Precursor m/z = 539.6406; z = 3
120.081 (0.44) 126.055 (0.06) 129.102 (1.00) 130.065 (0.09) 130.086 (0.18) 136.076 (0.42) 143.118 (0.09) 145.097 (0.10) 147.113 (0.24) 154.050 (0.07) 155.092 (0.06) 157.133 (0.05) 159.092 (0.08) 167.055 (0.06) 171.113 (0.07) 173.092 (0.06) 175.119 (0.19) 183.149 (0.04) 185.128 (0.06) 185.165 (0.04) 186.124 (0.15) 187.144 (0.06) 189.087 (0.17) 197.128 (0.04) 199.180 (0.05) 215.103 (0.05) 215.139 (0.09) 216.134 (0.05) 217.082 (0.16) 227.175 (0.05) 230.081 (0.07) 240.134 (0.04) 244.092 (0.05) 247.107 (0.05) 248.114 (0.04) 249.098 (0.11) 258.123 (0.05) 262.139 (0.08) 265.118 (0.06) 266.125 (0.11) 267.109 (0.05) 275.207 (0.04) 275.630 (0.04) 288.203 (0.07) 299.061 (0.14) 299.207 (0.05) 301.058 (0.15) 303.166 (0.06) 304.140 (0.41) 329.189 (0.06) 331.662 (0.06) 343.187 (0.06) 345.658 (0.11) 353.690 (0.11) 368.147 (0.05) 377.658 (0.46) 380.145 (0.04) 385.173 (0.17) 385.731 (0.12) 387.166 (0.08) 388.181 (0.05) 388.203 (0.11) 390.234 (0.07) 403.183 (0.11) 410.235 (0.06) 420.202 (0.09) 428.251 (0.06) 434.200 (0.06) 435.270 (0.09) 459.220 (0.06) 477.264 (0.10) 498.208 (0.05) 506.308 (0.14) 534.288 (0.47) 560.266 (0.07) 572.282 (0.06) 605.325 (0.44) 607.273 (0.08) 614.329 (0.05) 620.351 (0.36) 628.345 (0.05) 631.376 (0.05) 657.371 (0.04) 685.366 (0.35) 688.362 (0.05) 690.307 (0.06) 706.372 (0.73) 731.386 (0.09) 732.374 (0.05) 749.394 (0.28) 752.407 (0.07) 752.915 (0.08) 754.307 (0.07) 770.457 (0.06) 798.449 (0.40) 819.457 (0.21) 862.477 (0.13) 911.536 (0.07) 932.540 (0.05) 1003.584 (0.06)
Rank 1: IGKEWALLTAGSKDK (99%)
Precursor mass error: +4.1 ppm; Matched intensity: 43%; Bond coverage: 14 of 14; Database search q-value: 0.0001; Precursor neutral mass: 1615.900 Da; Stretches of unproven order: none
Identified fragments:
147.113	y1
262.139	y2
390.234	y3
477.264	y4
534.288	y5
605.325	y6
303.166	y6++
706.372	y7
353.690	y7++
819.457	y8
410.235	y8++
932.540	y9
1003.584	y10
752.407	y14++
171.113	b2
299.207	b3
428.251	b4
614.329	b5
685.366	b6
343.187	b6++
798.449	b7
911.536	b8
129.102	y1-H2O
130.086	y1-NH3
688.362	y7-H2O
143.118	a2
657.371	a6
770.457	a7
387.166	EWA internal
388.181	GSKD internal
159.092	Imm-W
752.915	y14++ isotope
Probably mixed in: HQHFGM(+15.99)IENAFIR, 3+, precursor 539.27. Ions: y1 175.119, b2 266.125, y2 288.203, b3 403.183, y3 435.270, y4 506.308, b5 607.273, y5 620.351, y6 749.394, b6 754.307, y7 862.477

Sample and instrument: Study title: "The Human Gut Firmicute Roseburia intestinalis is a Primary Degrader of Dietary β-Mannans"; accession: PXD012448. Source species: Roseburia intestinalis L1-82. Sample conditions: strain: L1-82; genome: PRJNA30005; medium: YCFA with 0.5% glucose; time: mid-exponential phase. Proteolysis: trypsin. Mass spectrometer Q Exactive, fragmentation HCD.